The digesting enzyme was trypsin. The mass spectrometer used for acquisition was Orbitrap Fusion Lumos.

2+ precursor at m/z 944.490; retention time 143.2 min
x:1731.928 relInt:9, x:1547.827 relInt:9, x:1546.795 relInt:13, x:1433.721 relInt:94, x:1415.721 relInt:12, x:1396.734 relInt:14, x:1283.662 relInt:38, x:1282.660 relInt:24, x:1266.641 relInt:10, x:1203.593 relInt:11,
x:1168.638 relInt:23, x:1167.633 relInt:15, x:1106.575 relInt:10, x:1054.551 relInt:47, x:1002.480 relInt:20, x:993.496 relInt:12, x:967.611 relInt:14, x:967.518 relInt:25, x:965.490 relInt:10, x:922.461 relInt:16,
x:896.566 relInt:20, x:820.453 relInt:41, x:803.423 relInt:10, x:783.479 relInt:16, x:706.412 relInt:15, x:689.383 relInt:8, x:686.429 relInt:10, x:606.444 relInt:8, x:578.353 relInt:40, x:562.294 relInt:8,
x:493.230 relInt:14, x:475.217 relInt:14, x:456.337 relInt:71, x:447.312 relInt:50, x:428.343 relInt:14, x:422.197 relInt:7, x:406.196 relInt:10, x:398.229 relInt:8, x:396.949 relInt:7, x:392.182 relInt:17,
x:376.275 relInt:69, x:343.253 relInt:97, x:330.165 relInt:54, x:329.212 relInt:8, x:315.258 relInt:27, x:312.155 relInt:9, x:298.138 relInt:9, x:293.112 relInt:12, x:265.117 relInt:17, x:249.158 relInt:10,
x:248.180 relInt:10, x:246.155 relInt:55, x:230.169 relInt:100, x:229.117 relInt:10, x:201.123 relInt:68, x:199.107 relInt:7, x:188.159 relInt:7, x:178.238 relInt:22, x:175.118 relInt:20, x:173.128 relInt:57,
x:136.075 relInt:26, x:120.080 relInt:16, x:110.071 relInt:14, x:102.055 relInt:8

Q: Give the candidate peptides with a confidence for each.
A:
- SLEYLDLSFNQMAK[+229.1629] | 0.99

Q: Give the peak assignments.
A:
immonium E: 102.055
immonium F: 120.080
immonium Y: 136.075
a2: 173.128
b2: 201.123
intact tag: 230.169
b3-H2O: 312.155
b3: 330.165
y1: 376.275
int. YLD: 392.182
int. LEY: 406.196
y2: 447.312
b4-H2O: 475.217
b4: 493.230
y3: 578.353
y4-NH3: 689.383
y4: 706.412
y5-NH3: 803.423
y5: 820.453
y6: 967.518
y7: 1054.551
y8: 1167.633
y9: 1282.660

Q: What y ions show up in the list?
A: y1, y2, y3, y4, y5, y6, y7, y8 and y9.

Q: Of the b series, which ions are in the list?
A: b2, b3 and b4.